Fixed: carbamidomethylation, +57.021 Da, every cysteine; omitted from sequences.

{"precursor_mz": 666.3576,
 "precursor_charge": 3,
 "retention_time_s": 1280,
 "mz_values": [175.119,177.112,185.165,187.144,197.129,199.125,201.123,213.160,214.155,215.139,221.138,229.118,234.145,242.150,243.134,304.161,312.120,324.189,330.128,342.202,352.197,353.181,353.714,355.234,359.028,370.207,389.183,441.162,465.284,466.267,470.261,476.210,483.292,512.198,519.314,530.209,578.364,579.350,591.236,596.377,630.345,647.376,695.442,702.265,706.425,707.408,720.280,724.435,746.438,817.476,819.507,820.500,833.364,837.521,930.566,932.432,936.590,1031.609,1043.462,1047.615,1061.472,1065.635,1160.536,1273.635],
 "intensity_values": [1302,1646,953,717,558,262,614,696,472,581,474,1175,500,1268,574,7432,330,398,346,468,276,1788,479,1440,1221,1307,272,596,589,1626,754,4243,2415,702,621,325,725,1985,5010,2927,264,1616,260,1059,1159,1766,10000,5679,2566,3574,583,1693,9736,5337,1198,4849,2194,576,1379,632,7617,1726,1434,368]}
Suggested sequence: QLQLIQLVEVLEDGDER
Confidence: very high
PTMs: none
Mass error: +1.6 ppm
Matched intensity: 84%
Measured neutral mass: 1996.051 Da
Order taken from the database: Q1-L2, G14-D15
Ion assignments: 175.12 is y1, 185.17 is internal LV-CO, 201.12 is internal VE-CO, 213.16 is internal LV, 214.16 is a2, 215.14 is internal LE-CO, 229.12 is internal VE, 242.15 is b2, 243.13 is internal LE, 304.16 is y2, 324.19 is internal LVE-H2O, 342.20 is internal LVE, 352.20 is b3-H2O, 353.18 is b3-NH3, 355.23 is internal LQL, 370.21 is b3, 465.28 is b4-H2O, 466.27 is b4-NH3, 470.26 is internal QLVE, 476.21 is y4, 483.29 is b4, 578.36 is b5-H2O, 579.35 is b5-NH3, 591.24 is y5, 596.38 is b5, 702.27 is y6-H2O, 706.43 is b6-H2O, 707.41 is b6-NH3, 720.28 is y6, 724.44 is b6, 819.51 is b7-H2O, 820.50 is b7-NH3, 833.36 is y7, 837.52 is b7, 932.43 is y8, 936.59 is b8, 1043.46 is y9-H2O, 1047.62 is b9-H2O, 1061.47 is y9, 1065.64 is b9, 1160.54 is y10, 1273.64 is y11

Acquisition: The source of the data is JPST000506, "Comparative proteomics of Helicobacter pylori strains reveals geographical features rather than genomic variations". Sample conditions: organism: Helicobacter pylori. Enzymatic digestion was performed using trypsin.